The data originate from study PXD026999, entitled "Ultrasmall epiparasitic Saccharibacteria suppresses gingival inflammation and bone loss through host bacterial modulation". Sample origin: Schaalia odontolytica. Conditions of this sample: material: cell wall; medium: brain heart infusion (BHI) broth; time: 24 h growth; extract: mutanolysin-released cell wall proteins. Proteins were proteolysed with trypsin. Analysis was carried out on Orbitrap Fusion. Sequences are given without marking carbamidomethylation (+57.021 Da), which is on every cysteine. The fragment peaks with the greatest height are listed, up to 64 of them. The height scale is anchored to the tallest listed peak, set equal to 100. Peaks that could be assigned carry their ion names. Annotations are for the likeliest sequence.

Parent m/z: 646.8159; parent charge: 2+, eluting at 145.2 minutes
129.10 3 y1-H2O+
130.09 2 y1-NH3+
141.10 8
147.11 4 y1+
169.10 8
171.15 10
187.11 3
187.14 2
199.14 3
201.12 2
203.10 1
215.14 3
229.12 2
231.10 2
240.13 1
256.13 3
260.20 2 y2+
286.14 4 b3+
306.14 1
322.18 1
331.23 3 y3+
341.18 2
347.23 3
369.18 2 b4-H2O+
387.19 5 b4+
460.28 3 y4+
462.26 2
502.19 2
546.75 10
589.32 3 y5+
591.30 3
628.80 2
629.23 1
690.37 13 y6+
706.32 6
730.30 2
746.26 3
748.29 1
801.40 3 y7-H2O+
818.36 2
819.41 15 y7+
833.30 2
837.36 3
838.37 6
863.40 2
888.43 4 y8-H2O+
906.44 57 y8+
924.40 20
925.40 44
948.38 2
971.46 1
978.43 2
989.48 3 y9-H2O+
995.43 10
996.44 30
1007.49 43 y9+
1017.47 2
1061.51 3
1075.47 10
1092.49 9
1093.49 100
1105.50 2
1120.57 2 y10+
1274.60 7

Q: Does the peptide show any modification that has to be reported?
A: No, none.

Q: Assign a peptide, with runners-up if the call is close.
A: GDLTSETEEALK
Conf.: 99%
Alternative assignments: none close